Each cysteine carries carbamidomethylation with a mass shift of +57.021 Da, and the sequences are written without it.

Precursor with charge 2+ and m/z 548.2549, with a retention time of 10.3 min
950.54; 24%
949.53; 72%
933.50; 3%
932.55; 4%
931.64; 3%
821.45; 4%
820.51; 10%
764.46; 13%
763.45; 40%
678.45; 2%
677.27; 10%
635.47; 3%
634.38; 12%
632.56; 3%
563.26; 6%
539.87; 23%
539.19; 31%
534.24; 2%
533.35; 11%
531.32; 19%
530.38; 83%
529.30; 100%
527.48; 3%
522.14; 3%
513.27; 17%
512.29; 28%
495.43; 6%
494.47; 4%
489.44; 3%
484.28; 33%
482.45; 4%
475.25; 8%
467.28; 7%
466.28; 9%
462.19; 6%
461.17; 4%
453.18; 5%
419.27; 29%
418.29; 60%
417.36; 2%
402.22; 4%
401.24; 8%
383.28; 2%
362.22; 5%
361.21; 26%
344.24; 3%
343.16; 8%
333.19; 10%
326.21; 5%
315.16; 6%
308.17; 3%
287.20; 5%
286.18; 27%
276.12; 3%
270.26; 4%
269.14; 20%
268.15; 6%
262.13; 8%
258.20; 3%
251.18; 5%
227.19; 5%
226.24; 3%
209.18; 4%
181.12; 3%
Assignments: 276.12 is y2, 333.19 is y3, 462.19 is y4, 563.26 is y5, 677.27 is y6, 419.27 is b3, 533.35 is b4, 634.38 is b5, 763.45 is b6, 820.51 is b7, 949.53 is b8, 258.20 is y2-H2O, 315.16 is y3-H2O, 401.24 is b3-H2O, 932.55 is b8-NH3, 539.19 is p-H2O 2+, 534.24 is b4 13C, 635.47 is b5 13C, 678.45 is y6 13C, 764.46 is b6 13C, 821.45 is b7 13C, 933.50 is b8-NH3 13C, 950.54 is b8 13C
Best match: RYVNTEGEQ (firm)
Mass error: -3.7 ppm
Matched intensity: 35%
Backbone bonds with an ion: 6 of 8
Species: Bacillus subtilis
Precursor neutral mass: 1094.495 Da

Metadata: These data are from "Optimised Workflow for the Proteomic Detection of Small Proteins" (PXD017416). The sample was taken from Bacillus subtilis subsp. subtilis str. 168. Sample details: strain: 168 trp+; material: cells (intracellular proteins); extract: Lys-C digest; method: LTQ Orbitrap Elite, CID. Peptide fragmentation: CID. Fragments were measured at unit resolution, so match them within 0.5 m/z.